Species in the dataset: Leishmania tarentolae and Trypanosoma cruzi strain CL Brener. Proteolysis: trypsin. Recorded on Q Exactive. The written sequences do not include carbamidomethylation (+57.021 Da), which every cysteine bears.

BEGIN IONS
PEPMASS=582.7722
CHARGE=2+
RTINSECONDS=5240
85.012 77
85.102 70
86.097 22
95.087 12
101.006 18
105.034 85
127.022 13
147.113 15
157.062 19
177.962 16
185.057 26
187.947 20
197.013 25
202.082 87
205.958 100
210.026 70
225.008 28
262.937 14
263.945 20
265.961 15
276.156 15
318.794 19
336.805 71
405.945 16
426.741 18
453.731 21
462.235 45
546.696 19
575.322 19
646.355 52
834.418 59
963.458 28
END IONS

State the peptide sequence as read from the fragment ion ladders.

Charge 2+ and m/z 582.7722 put the neutral mass of the precursor at 1163.530 Da.

For the y series, read from the C-terminus and start from water plus a proton (19.018):
y1 147.113: +128.095 = K
y2 276.156: +129.043 = E
y3 462.235: +186.079 = W
y4 575.322: +113.087 = L/I
y5 646.355: +71.033 = A
y7 834.418: +188.063 = a gap that may be G + M, or S + T (this step gives no order)
y8 963.458: +129.040 = E
Mass difference, last y ion to MH+: 201.08 = a gap that may be N + S (this step gives no order)

These steps get as far as <201.08>E<188.063>ALWEK, leaving the gaps open. L = Leu or Ile.

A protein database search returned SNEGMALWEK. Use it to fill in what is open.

201.08 = SN (calculated 201.075)
188.063 = GM (calculated 188.062)
Calculated mass 1163.528 Da; observed 1163.530 Da.

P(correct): 99%
Peak labels: 147.113 [y1] | 276.156 [y2] | 462.235 [y3] | 575.322 [y4] | 646.355 [y5] | 834.418 [y7] | 963.458 [y8] | 202.082 [b2] | 185.057 [b2-NH3] | 86.097 [L/I immonium]